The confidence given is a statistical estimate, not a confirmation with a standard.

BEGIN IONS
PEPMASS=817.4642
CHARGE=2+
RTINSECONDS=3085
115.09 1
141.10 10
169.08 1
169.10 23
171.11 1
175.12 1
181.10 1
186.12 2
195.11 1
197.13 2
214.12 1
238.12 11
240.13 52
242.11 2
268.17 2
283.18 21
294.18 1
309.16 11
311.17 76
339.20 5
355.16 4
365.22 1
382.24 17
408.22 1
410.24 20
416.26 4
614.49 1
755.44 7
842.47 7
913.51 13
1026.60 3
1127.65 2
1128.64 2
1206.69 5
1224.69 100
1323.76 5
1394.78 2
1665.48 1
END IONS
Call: PAAAVPTLASPLEQLR, 0.99
Precursor mass error: -3.7 ppm
Organism: Homo sapiens
Precursor neutral mass: 1632.914 Da
Assignments: 141.10 is a2 | 169.10 is b2 | 171.11 is AV internal | 175.12 is y1 | 197.13 is VP internal | 214.12 is AAA internal | 240.13 is b3 | 268.17 is AVP internal | 283.18 is a4 | 311.17 is b4 | 339.20 is AAVP internal | 382.24 is a5 | 410.24 is b5 | 416.26 is y3 | 755.44 is y6 | 842.47 is y7 | 913.51 is y8 | 1026.60 is y9 | 1127.65 is y10 | 1128.64 is y10+i | 1206.69 is y11-H2O | 1224.69 is y11 | 1323.76 is y12

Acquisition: The sample under study is from Homo sapiens. Dissociation method: HCD.